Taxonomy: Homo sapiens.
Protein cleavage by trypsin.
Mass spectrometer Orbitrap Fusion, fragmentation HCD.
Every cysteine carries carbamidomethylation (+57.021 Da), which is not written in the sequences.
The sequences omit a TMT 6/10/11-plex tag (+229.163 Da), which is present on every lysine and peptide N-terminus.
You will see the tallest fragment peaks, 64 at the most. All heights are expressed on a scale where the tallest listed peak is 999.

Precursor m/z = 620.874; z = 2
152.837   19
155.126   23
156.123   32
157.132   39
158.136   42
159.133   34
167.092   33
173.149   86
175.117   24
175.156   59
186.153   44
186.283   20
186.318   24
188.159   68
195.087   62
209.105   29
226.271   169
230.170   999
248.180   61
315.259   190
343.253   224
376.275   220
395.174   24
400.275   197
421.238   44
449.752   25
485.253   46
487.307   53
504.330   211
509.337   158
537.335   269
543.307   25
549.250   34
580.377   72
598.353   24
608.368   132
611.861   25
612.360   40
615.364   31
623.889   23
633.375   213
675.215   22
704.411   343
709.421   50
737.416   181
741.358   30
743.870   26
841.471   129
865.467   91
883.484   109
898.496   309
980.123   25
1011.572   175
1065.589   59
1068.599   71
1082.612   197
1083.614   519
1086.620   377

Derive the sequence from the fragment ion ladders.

The precursor m/z of 620.874 at charge 2+ translates to a neutral mass of 1239.733 Da.

Start at 19.018 (water plus a proton) and follow the y series from the C-terminus:
y1 376.275: +357.257 = K(+229.16)
y2 504.330: +128.055 = Q
y3 633.375: +129.045 = E
y4 704.411: +71.036 = A
y5 841.471: +137.060 = H
y6 898.496: +57.025 = G
Final y -> MH+: 342.24 = L/I with the terminal +229.16

Start at 1.007 (a proton) and follow the b series from the N-terminus:
b1 343.253: +342.246 = L/I with the terminal +229.16
b2 400.275: +57.022 = G
b3 537.335: +137.060 = H
b4 608.368: +71.033 = A
b5 737.416: +129.048 = E
b6 865.467: +128.051 = Q
Remainder from the last b ion to MH+ minus water: 357.26 = K(+229.16)

The assignment is LGHAEQK, and calculation gives its mass as 1239.734 Da. The ladders do not distinguish L from I.

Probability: 0.99
Labelled peaks:
tag ion 230.170
y4 704.411
y6 898.496
b3 537.335
b1 343.253
y1 376.275
y3 633.375
y2 504.330
b2 400.275
a1 315.259
b5 737.416
a3 509.337
b4 608.368
y5 841.471
b6 865.467
a4 580.377
int GH 195.087
y2-NH3 487.307
a5 709.421
y5++ 421.238
p-NH3++ 612.360
int GH-CO 167.092
y3-H2O 615.364
int HA 209.105
y6++ 449.752
p-H2O++ 611.861